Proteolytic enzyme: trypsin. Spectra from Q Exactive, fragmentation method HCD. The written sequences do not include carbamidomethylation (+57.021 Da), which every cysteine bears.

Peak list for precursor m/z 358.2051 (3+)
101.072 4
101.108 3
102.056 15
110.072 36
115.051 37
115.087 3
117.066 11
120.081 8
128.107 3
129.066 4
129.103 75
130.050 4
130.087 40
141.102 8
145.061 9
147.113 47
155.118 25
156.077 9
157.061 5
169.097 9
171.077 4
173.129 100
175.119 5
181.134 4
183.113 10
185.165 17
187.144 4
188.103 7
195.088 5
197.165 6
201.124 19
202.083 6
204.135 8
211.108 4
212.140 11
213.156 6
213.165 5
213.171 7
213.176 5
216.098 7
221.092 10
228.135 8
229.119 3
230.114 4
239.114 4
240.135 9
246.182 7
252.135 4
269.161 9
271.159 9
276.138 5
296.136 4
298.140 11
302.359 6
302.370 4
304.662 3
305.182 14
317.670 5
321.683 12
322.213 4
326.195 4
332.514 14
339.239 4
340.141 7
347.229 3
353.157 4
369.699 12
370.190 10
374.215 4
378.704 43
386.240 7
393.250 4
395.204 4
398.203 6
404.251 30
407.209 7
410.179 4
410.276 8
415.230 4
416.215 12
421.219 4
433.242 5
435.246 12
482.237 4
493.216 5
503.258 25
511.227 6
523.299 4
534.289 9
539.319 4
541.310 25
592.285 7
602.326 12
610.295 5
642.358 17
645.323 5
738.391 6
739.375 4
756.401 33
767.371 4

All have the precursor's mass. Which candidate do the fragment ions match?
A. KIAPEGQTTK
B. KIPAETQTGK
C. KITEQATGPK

Answer: B
Matched ions (b and y): 5 for A, 9 for B and 3 for C.

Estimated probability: 0.99
Ions assigned: 101.072 (immonium Q) | 101.108 (a1+) | 102.056 (immonium E) | 129.103 (y1-H2O+) | 130.087 (y1-NH3+) | 147.113 (y1+) | 204.135 (y2+) | 305.182 (y3+) | 322.213 (b3-NH3+) | 339.239 (b3+) | 393.250 (b4-NH3+) | 407.209 (y8-H2O++) | 410.276 (b4+) | 415.230 (y4-H2O+) | 416.215 (y8++) | 433.242 (y4+) | 534.289 (y5+) | 539.319 (b5+) | 645.323 (y6-H2O+)